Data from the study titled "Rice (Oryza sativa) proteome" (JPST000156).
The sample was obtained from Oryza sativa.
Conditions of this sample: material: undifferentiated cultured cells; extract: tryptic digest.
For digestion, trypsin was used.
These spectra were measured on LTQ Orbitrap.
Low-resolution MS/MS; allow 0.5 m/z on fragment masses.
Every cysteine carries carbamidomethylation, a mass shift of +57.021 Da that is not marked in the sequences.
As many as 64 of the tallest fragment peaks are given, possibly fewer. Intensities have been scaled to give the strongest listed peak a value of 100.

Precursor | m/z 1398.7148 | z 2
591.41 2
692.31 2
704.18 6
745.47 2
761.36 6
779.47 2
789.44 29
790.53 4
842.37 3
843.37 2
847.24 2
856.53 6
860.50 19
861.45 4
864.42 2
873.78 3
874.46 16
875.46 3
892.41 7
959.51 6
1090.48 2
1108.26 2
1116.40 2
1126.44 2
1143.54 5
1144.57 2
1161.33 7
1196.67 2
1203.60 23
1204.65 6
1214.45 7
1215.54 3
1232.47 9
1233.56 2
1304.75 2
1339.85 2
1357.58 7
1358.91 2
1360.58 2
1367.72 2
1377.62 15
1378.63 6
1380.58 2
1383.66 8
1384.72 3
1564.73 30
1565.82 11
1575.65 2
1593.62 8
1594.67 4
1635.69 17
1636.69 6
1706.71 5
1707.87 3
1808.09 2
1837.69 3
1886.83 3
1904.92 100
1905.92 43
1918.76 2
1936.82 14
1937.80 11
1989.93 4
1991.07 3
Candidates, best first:
  LGSFAFVGLPTAAYPTPFVAPGEETTR: 99%
Molecular formula: C131H194N30O38
Monoisotopic mass: 2795.4170 Da
Bonds covered: 11 of 26
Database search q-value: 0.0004
Residues the ladder does not order: L1-F4, A5-L9, P10-T11, Y14-P15, P17-F18, G22-R27
Assigned peaks:
692.31	y(6)
789.44	y(7)
860.50	y(8)
959.51	y(9)
1203.60	y(11)
1304.75	y(12)
1564.73	y(14)
1635.69	y(15)
1706.71	y(16)
1904.92	y(18)
1196.67	y(23)²⁺
892.41	b(9)
1090.48	b(11)
1232.47	b(13)
1593.62	b(16)
1936.82	b(19)
842.37	y(8)-H2O
1383.66	y(13)-H2O
1886.83	y(18)-H2O
704.18	b(7)-H2O
761.36	b(8)-H2O
874.46	b(9)-H2O
1143.54	b(12)-H2O
1377.62	b(14)-H2O
1575.65	b(16)-H2O
1989.93	b(20)-H2O
864.42	a(9)
1367.72	a(14)
790.53	y(7) isotope
861.45	y(8) isotope
875.46	b(9)-H2O isotope
1144.57	b(12)-H2O isotope
1233.56	b(13) isotope
1378.63	b(14)-H2O isotope
1565.82	y(14) isotope
1594.67	b(16) isotope
1636.69	y(15) isotope
1707.87	y(16) isotope
1905.92	y(18) isotope
1937.80	b(19) isotope
1991.07	b(20)-H2O isotope